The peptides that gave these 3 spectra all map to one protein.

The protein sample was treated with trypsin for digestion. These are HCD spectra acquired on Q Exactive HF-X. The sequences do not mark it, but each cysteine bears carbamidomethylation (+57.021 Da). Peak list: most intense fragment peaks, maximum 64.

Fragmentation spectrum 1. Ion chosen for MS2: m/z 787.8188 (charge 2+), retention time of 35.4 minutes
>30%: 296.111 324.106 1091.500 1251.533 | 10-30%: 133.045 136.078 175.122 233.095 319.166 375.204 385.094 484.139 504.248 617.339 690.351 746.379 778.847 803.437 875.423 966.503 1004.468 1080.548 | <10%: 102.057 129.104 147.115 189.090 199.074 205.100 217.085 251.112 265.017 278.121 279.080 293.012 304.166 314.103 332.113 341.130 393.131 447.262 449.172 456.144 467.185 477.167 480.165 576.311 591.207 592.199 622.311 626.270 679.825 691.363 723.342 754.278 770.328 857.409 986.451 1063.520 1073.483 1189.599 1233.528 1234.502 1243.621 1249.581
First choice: CYCSEEELEAER - 0.99
Peaks accounted for:
m/z 296.11: a2
m/z 1251.53: y10
m/z 1091.50: y9
m/z 324.11: b2
m/z 136.08: imm Y
m/z 484.14: b3
m/z 875.42: y7
m/z 133.05: a1
m/z 1004.47: y8
m/z 375.20: y3
m/z 746.38: y6
m/z 617.34: y5
m/z 504.25: y4
m/z 175.12: y1
m/z 1234.50: y10-NH3
m/z 304.17: y2
m/z 1233.53: y10-H2O
m/z 199.07: int(SE-H2O)
m/z 1073.48: y9-H2O
m/z 456.14: a3
m/z 189.09: int(SE-CO)
m/z 217.09: int(SE)
m/z 102.06: imm E
m/z 986.45: y8-H2O
m/z 626.27: y10²⁺
m/z 857.41: y7-H2O

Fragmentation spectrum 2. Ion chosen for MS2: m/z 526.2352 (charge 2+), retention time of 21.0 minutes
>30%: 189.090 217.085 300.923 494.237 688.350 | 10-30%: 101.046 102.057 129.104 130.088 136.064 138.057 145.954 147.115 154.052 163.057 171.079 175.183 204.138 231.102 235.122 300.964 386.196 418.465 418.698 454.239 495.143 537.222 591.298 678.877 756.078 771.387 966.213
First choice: SEM[Oxidation]PHYSGK - 0.99
Peaks accounted for:
m/z 688.35: y6
m/z 189.09: a2
m/z 217.09: b2
m/z 494.24: parent-CH4SO²⁺
m/z 129.10: y1-H2O
m/z 771.39: y7-CH4SO
m/z 102.06: imm E
m/z 454.24: y4
m/z 591.30: y5
m/z 147.12: y1
m/z 204.14: y2
m/z 130.09: y1-NH3

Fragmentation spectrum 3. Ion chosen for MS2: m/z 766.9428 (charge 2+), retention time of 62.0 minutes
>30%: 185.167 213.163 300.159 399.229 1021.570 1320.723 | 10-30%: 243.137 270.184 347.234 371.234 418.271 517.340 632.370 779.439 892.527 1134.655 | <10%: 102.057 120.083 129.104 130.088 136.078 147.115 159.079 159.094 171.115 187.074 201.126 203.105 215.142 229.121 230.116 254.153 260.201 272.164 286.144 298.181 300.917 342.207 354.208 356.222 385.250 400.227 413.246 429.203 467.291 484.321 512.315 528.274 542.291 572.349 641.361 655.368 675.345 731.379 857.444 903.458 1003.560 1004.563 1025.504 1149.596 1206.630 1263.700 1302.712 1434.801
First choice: VLGEIELFDVASIK - 0.99
Peaks accounted for:
m/z 185.17: a2
m/z 213.16: b2
m/z 1021.57: y9
m/z 1320.72: y12
m/z 300.16: int(LGE)
m/z 399.23: b4
m/z 779.44: y7
m/z 892.53: y8
m/z 1134.66: y10
m/z 270.18: b3
m/z 418.27: y4
m/z 632.37: y6
m/z 371.23: a4
m/z 347.23: y3
m/z 517.34: y5
m/z 243.14: int(EI)
m/z 147.12: y1
m/z 187.07: int(GE)
m/z 413.25: int(LGEI)
m/z 120.08: imm F
m/z 129.10: y1-H2O
m/z 429.20: int(GEIE)
m/z 171.12: int(LG)
m/z 215.14: int(EI-CO)
m/z 484.32: a5
m/z 641.36: b6
m/z 130.09: y1-NH3
m/z 512.32: b5
m/z 1004.56: y9-H2O+i
m/z 1003.56: y9-H2O
m/z 1263.70: y11
m/z 272.16: int(ASI)
m/z 102.06: imm E
m/z 260.20: y2
m/z 201.13: int(SI)
m/z 286.14: int(DVA)
m/z 159.08: int(AS)
m/z 356.22: int(IEL)
m/z 1302.71: y12-H2O
m/z 254.15: int(ASI-H2O)

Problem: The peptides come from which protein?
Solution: Glutamate--tRNA ligase (gltX, A0AAW9K4M5, Carnobacterium maltaromaticum).

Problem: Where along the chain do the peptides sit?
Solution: CYCSEEELEAER (108-119), SEMPHYSGK (126-134), VLGEIELFDVASIK (419-432).

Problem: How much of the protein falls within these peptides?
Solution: Of 490 residues, they cover 35 (7%).